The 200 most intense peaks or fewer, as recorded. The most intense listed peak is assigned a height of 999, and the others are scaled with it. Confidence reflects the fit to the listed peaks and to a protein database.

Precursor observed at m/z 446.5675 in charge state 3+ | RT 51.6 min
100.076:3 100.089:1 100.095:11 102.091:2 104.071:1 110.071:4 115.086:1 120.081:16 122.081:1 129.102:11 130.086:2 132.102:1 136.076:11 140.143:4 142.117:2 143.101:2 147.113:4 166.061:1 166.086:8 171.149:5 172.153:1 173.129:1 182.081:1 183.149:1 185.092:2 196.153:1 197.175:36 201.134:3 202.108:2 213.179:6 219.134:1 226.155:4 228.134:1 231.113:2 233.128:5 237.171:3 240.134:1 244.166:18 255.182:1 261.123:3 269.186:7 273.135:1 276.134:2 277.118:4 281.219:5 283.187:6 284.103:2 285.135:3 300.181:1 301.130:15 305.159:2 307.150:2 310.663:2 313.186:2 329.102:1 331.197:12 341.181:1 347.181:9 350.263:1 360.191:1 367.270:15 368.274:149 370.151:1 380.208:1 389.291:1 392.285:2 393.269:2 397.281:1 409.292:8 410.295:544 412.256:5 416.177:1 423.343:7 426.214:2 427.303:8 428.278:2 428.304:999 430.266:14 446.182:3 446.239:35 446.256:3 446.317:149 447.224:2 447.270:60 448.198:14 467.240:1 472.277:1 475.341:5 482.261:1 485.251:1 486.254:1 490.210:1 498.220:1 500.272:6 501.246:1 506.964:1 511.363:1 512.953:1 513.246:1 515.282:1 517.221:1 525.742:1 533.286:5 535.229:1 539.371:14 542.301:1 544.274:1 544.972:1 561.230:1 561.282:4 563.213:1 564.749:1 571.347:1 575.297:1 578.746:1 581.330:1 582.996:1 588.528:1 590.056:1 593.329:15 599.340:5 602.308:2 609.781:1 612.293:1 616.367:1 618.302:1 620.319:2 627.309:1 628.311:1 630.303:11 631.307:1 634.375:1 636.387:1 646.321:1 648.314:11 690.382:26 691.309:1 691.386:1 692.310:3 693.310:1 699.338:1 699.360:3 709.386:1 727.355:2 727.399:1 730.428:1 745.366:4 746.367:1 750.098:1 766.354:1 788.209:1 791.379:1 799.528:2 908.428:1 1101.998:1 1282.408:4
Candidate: YHFLSPYVSPK (0.90)
Formula: C66H92N14O16
Calculated monoisotopic mass: 1336.6816 Da
Precursor mass error: -0.7 ppm
Intensity explained: 9%
Cleavages seen: 9 of 10
Source protein: Transferrin receptor protein 1 (TFRC, P02786)
Residues: 683-693
Annotation: {"110.071": "imm(H)", "120.081": "imm(F)", "129.102": "y1-H2O", "130.086": "y1-NH3", "136.076": "imm(Y)", "147.113": "y1", "226.155": "y2-H2O", "244.166": "y2", "273.135": "a2", "301.130": "b2", "313.186": "y3-H2O", "331.197": "y3", "380.208": "y7-H2O^2+", "412.256": "y4-H2O", "430.266": "y4", "448.198": "b3", "533.286": "a4", "561.282": "b4", "593.329": "y5", "620.319": "a5", "630.303": "b5-H2O", "631.307": "b5-H2O iso1", "648.314": "b5", "690.382": "y6", "691.386": "y6 iso1", "727.355": "b6-H2O", "745.366": "b6", "746.367": "b6 iso1", "908.428": "b7"}

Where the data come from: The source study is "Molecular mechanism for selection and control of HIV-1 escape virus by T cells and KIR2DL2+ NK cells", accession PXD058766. The study's record names Homo sapiens and Human immunodeficiency virus 1. Experimental condition: strain: CD4.221-C*12:02; material: B lymphoblastoid cells; treatment: HIV-1 NL4-3 PolV472A infection; genotype: virus Pol V472A mutant; time: 3 days post infection; extract: HLA class I peptides (W6/32 immunoprecipitation); fraction: even fraction pool. Enzyme field: none; sample not digested. Spectra were acquired on Q Exactive HF.